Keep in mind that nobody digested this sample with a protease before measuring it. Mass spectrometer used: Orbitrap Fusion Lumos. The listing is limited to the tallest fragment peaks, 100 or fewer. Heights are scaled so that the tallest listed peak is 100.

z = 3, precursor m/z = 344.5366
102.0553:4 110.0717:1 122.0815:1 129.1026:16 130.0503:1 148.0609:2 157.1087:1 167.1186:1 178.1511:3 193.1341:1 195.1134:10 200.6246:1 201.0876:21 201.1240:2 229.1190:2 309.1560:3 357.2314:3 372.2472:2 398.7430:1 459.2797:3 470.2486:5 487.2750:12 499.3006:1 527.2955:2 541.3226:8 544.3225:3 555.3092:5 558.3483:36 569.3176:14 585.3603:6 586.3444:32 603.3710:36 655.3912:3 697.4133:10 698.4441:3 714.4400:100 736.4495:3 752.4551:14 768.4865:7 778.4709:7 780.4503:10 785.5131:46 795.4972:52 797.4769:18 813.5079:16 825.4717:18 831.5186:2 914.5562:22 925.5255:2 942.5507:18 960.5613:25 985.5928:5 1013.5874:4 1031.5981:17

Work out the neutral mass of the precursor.
Subtract 1.00728 from the m/z and multiply the result by 3: 1030.588 Da.

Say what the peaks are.
714.4400 [b6]; 795.4972 [b7-18]; 785.5131 [a7]; 558.3483 [a5]; 586.3444 [b5]; 914.5562 [a8]; 201.0876 [y2-18]; 942.5507 [b8]; 1031.5981 [precursor]; 813.5079 [b7]; 569.3176 [b5-17]; 487.2750 [b4]; 697.4133 [b6-17]; 470.2486 [b4-17]; 102.0553 [imm. E]; 459.2797 [a4]; 372.2472 [a3]; 201.1240 [int. VE-28]; 229.1190 [int. VE]; 925.5255 [b8-17]; 157.1087 [b2^2]; 398.7430 [b7-17^2]; 200.6246 [b3^2]

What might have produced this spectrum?
RRSSVKVEA
ID confidence: 0.99
Lower-ranked matches: nothing close

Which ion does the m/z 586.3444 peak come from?
m/z 586.3444 is due to b5, that is, the first 5 residues (RRSSV), charge 1+.

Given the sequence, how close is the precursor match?
Theory gives m/z 344.5367; the error is then -0.4 ppm.

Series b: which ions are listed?
b2, b3, b4, b5, b6, b7 and b8.